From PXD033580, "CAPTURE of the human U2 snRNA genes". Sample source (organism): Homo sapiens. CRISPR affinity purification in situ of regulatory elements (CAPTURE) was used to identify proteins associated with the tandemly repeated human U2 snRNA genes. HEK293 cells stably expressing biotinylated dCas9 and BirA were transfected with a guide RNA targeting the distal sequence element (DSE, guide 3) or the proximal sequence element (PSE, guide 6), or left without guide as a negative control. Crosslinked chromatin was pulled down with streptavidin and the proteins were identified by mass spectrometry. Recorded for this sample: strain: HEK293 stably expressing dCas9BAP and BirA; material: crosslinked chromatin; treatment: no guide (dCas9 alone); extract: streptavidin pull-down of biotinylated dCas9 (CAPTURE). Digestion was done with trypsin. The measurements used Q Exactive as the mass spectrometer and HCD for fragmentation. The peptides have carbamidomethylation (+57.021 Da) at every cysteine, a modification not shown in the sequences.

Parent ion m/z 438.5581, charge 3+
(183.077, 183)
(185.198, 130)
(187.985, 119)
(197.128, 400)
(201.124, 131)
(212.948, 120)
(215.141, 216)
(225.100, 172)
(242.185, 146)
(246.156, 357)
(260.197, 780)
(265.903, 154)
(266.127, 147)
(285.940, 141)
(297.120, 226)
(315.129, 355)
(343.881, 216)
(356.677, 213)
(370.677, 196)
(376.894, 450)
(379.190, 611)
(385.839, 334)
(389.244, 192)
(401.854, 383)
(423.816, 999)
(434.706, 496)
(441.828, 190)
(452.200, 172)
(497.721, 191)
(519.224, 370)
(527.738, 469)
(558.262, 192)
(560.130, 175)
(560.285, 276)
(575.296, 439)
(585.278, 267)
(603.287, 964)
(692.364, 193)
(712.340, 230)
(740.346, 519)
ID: none found